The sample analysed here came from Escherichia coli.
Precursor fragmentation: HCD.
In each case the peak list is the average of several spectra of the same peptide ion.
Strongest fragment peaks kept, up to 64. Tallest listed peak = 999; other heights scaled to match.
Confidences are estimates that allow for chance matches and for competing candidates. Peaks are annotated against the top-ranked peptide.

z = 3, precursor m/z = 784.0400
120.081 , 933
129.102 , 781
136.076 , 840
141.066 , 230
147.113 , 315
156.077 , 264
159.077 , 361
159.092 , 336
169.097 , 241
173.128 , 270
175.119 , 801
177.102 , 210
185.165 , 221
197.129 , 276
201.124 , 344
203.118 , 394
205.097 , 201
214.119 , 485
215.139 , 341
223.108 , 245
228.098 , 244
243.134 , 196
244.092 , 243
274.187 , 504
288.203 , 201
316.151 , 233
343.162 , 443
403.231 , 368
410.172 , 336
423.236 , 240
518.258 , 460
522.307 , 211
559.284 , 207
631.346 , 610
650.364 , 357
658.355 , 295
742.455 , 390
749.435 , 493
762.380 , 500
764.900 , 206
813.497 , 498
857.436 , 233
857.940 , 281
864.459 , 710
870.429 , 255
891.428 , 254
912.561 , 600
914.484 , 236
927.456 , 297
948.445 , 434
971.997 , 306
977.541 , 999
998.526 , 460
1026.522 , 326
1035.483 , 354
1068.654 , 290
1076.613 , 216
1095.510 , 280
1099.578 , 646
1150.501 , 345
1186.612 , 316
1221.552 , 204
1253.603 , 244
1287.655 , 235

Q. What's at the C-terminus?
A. R = arginine.

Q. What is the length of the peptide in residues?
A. Its length is 20 residues.

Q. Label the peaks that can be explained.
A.
y1+ +R 175.119
y2+ +V 274.187
y3+ +E 403.231
y4+ +D 518.258
y5+ +L 631.346
y6+ +M 762.380
y7+ +E 891.428
y8+ +G 948.445
y9+ +S 1035.483
y10+ +D 1150.501
y11+ +A 1221.552
b8+ 998.526
W immonium 159.092

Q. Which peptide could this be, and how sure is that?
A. KLIAWQEEMADSGEMLDEVR
Est. probability: 0.99
Not ruled out: none